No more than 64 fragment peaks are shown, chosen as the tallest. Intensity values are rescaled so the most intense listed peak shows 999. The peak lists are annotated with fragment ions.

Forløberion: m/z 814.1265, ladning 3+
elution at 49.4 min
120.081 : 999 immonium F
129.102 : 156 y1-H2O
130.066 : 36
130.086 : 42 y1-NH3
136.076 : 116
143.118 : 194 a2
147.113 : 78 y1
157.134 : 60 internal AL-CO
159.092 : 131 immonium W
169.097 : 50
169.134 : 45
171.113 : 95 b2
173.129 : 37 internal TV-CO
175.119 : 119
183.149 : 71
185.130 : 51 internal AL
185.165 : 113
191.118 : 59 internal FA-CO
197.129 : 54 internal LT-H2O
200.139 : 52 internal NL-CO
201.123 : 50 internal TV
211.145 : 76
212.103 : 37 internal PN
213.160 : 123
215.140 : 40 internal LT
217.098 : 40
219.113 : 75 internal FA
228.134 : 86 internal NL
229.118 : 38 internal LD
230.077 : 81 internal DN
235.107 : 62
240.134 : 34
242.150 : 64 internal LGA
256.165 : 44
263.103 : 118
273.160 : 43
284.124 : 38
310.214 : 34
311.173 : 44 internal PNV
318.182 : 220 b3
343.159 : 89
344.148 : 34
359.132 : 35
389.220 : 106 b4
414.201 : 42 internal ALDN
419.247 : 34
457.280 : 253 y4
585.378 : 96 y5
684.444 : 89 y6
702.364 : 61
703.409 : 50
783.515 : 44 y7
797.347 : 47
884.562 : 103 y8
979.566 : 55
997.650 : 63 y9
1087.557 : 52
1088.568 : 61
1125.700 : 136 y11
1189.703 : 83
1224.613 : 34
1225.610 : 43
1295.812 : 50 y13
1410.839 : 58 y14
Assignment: GLFALDNLWDGLGALTVVKPNVK (near certain, 99%)
PTMs: none; Monoisotopic mass: 2439.3526 Da; Mass error: +2.1 ppm; Share of listed intensity explained: 67%; Backbone bonds with an ion: 13 of 22; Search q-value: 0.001; Residues whose order the peaks leave open: G1-L2, L5-W9, G11-L12, G13-A14, P20-V22

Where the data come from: Proteins were proteolysed with trypsin. MS instrument: Q Exactive HF | fragmentation: HCD.